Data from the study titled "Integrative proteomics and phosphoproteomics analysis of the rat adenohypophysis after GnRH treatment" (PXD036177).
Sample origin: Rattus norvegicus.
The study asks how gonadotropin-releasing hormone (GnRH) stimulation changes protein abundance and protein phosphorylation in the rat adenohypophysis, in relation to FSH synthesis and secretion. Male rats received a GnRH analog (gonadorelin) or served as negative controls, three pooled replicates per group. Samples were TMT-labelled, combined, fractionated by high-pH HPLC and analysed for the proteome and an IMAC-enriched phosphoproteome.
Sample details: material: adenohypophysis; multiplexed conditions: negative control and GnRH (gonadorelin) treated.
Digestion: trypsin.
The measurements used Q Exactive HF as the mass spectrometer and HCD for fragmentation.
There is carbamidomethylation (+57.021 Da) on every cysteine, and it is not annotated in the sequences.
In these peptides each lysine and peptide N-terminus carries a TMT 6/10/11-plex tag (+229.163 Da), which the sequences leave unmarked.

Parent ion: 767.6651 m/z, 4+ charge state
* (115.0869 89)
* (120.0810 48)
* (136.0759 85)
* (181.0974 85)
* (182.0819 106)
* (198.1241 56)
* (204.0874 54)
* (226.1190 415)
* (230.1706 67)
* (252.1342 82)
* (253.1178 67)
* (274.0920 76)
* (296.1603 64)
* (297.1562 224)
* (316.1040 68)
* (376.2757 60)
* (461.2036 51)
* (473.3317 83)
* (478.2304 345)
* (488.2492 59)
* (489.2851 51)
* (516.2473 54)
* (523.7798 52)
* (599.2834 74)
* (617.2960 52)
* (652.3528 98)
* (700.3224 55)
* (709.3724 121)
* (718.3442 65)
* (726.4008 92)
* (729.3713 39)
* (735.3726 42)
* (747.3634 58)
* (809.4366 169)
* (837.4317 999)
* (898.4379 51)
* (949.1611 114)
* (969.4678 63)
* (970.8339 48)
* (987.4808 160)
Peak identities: 376.28 is y1 +K; 523.78 is b5 2+; 230.17 is whole tag
Best hit: DDNKDIDSEKEAAMEAEIK
Conf.: weak
Observed mass: 3066.631 Da